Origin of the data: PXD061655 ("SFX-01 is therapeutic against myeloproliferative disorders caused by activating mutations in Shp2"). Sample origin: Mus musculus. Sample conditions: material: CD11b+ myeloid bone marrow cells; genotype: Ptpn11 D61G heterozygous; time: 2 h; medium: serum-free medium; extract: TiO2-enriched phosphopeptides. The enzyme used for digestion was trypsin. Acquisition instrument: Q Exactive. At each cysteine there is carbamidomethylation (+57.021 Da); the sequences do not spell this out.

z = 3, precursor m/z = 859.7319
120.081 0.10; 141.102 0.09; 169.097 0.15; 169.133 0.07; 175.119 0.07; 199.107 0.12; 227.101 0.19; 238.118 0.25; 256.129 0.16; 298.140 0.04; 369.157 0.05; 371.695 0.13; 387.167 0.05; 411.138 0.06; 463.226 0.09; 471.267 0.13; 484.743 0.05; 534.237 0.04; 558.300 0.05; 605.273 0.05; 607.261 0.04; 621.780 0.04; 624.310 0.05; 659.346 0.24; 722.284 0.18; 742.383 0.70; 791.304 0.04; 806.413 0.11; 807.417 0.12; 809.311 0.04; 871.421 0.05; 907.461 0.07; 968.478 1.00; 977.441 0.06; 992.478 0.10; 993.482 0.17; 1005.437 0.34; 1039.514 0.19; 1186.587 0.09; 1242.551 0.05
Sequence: SRS(ph)PVDSPVPASMFAPEPSSPGAAR
How sure: 90%
Other contenders: S(ph)RSPVDSPVPASMFAPEPSSPGAAR (10%)
Localization is not certain.
Chemical formula: C107H170N31O39PS
Precursor error: +0.3 ppm
Share of listed intensity explained: 83%
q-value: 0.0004
Protein match: GTP-binding protein 1 (Gtpbp1, O08582)
Residues: 6-30
Annotated peaks, assuming the first: {"120.08": "F immonium", "141.10": "internal PA-CO", "169.10": "internal PA", "175.12": "y1", "199.11": "internal PE-CO", "227.10": "internal PE", "238.12": "internal PAS-H2O", "256.13": "internal PAS", "298.14": "internal APE", "371.70": "y8++", "387.17": "internal PASM", "411.14": "b3", "471.27": "y5", "484.74": "y10++", "534.24": "internal PASMF", "558.30": "y6", "605.27": "internal PASMFA", "607.26": "b5", "621.78": "b12-H2O++", "624.31": "b6-H3PO4", "722.28": "b6", "742.38": "y8", "791.30": "b7-H2O", "809.31": "b7", "871.42": "y9", "907.46": "b9-H3PO4", "968.48": "y10", "977.44": "a9", "1005.44": "b9", "1039.51": "y11", "1186.59": "y12", "1242.55": "b12-H2O"}